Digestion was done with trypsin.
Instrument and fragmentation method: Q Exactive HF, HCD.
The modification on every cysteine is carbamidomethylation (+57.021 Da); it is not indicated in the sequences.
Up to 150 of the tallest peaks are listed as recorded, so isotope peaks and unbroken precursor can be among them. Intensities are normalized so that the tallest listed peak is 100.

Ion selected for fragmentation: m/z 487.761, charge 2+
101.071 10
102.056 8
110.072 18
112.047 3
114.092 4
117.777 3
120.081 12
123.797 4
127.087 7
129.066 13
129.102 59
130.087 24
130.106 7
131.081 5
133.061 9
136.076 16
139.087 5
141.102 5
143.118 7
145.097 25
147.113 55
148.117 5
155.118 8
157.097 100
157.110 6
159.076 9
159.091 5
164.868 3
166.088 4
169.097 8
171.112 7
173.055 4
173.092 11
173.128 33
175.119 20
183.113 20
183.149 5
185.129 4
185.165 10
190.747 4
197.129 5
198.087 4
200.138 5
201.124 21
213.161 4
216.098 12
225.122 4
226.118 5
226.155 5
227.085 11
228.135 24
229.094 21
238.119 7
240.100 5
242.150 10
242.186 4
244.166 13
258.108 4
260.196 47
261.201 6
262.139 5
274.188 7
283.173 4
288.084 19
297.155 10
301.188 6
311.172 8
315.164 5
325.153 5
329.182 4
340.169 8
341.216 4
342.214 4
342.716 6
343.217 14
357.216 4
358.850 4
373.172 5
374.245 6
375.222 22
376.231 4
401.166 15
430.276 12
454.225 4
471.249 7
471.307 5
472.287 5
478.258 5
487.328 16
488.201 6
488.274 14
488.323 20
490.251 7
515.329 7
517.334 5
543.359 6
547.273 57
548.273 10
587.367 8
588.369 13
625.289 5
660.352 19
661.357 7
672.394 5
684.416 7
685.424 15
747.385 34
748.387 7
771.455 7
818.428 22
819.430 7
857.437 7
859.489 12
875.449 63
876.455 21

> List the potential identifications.
VGASIGDDLK
How sure: 0.99

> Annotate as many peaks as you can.
b2+ at 157.10 | y9+ at 875.45 | a2+ at 129.10 | y5+ at 547.27 | y1+ at 147.11 | y2+ at 260.20 | y7+ at 747.39 | int. SI-CO at 173.13 | b3+ at 228.14 | y1-NH3+ at 130.09 | y8+ at 818.43 | y3+ at 375.22 | int. SI at 201.12 | y9+ 13C at 876.46 | int. SI-H2O at 183.11 | int. GDD at 288.08 | y6+ at 660.35 | int. IGDD at 401.17 | int. GA at 129.07 | int. GAS at 216.10 | y5+ 13C at 548.27 | b4-H2O+ at 297.16 | int. GA-CO at 101.07 | int. AS at 159.08 | y7+ 13C at 748.39 | int. IG-CO at 143.12 | a2+ 13C at 130.11 | y4+ at 490.25 | y8+ 13C at 819.43 | int. IG at 171.11 | y9-H2O+ at 857.44 | y6+ 13C at 661.36 | y2+ 13C at 261.20 | y1+ 13C at 148.12 | b4+ at 315.16 | a3+ at 200.14 | int. SIGD at 373.17 | int. AS-CO at 131.08 | b2-H2O+ at 139.09 | y2-H2O+ at 242.19 | int. GD at 173.06 | int. GAS-H2O at 198.09 | int. GASI at 329.18 | y3-H2O+ at 357.22

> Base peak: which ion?
That peak, m/z 157.097, is b2+: the first 2 residues (VG), charge 1+.

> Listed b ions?
b2, b3 and b4.

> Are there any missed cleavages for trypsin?
Count: 0.